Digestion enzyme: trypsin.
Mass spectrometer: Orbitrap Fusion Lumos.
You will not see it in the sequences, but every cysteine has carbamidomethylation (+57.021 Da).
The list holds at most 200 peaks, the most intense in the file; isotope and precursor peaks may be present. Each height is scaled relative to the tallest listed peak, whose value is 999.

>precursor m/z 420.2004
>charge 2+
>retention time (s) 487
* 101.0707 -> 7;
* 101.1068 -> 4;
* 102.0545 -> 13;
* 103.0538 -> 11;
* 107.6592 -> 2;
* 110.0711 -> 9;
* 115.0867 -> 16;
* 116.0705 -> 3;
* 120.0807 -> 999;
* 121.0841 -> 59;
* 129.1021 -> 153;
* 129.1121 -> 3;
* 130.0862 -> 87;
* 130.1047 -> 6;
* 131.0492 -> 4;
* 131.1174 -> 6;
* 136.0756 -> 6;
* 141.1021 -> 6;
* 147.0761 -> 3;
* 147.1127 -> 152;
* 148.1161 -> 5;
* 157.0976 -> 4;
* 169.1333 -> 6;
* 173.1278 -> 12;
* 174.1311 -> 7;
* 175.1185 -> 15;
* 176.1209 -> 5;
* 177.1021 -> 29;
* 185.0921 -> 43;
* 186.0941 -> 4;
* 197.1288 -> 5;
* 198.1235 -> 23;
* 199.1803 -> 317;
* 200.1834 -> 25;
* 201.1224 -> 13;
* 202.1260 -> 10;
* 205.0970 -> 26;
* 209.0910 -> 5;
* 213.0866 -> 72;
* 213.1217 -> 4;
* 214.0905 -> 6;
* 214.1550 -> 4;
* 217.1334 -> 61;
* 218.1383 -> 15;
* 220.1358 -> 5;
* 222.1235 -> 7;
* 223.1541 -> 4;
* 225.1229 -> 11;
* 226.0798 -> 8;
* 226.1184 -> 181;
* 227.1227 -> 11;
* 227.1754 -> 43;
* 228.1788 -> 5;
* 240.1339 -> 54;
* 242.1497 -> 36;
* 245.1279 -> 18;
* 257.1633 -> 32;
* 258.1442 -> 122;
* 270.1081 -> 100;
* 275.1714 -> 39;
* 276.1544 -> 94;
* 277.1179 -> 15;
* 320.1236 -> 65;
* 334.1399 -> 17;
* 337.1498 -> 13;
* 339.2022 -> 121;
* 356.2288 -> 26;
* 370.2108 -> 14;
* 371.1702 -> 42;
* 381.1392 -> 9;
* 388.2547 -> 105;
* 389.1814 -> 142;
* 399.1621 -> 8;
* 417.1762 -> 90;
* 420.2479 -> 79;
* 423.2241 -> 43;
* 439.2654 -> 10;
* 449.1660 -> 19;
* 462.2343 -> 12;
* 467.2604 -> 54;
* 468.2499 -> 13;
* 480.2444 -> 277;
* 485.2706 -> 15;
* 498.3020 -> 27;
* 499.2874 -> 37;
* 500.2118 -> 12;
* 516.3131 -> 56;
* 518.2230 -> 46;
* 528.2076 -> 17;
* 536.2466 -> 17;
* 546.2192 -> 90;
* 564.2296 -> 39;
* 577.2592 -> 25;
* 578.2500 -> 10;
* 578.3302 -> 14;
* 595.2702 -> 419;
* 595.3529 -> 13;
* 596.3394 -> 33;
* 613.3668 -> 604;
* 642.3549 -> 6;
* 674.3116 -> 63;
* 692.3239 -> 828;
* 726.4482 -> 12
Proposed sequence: FPDGFEK
Confidence: 0.99
Chemical formula: C40H54N8O12; Error: +0.2 ppm; Explained intensity: 64%; Bond coverage: 6 of 6; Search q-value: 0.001; Neutral mass: 838.386 Da
Peak assignments:
147.1127,y1
276.1544,y2
423.2241,y3
480.2444,y4
595.2702,y5
692.3239,y6
245.1279,b2
417.1762,b4
129.1021,y1-H2O
130.0862,y1-NH3
258.1442,y2-H2O
462.2343,y4-H2O
577.2592,y5-H2O
578.2500,y5-NH3
674.3116,y6-H2O
399.1621,b4-H2O
217.1334,a2
389.1814,a4
177.1021,GF-CO internal
185.0921,PD-CO internal
205.0970,GF internal
213.0866,PD internal
270.1081,PDG internal
277.1179,FE internal
320.1236,DGF internal
334.1399,GFE internal
449.1660,DGFE internal
546.2192,PDGFE internal
101.1068,imm(K)
102.0545,imm(E)
120.0807,imm(F)
121.0841,imm(F) isotope
130.1047,y1-H2O isotope
148.1161,y1 isotope
186.0941,PD-CO internal isotope
214.0905,PD internal isotope
218.1383,a2 isotope